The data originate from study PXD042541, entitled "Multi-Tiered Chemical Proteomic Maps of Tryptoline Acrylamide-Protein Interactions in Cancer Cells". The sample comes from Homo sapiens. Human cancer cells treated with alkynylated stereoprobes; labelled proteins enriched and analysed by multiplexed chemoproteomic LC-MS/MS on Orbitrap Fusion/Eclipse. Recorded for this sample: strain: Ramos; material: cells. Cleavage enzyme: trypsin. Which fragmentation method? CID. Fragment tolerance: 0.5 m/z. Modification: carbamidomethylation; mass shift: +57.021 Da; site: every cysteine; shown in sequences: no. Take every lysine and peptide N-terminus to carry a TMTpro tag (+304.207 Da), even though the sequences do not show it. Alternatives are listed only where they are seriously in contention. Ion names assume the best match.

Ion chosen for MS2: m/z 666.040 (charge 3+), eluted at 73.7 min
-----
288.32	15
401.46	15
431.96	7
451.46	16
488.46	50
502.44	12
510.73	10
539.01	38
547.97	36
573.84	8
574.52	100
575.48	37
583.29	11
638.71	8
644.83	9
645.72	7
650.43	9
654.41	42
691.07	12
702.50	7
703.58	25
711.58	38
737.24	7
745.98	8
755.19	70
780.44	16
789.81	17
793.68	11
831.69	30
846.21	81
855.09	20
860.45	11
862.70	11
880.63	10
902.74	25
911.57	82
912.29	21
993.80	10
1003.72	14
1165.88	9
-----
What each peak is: {"b8-H2O^2+": 574.52, "b14^2+": 911.57, "b13-H2O^2+": 846.21, "b11^2+": 755.19, "y4": 488.46, "b10^2+": 711.58, "b7-H2O^2+": 539.01, "y5": 575.48, "b7^2+": 547.97, "y7": 831.69, "y8 or b14-H2O^2+": 902.74, "y6": 703.58, "b13^2+": 855.09, "b12-H2O^2+": 789.81, "y2": 288.32, "y3": 401.46, "y9": 1003.72, "y9^2+": 502.44, "b4": 793.68, "b5-H2O": 862.70, "b8^2+": 583.29, "b6": 993.80, "b5": 880.63, "b8": 1165.88, "b9-H2O^2+": 638.71, "b11-H2O^2+": 745.98, "b10-H2O^2+": 702.50}
Match: VEPYSLTAQQSSLIR [99%]
Molecular formula: C82[13C]7H147N21[15N]2O28
Explained intensity: 82%
Bond coverage: 11 of 14
Protein: E3 ubiquitin-protein ligase UHRF1 (UHRF1, Q96T88)
Organism: Homo sapiens
Observed mass: 1995.098 Da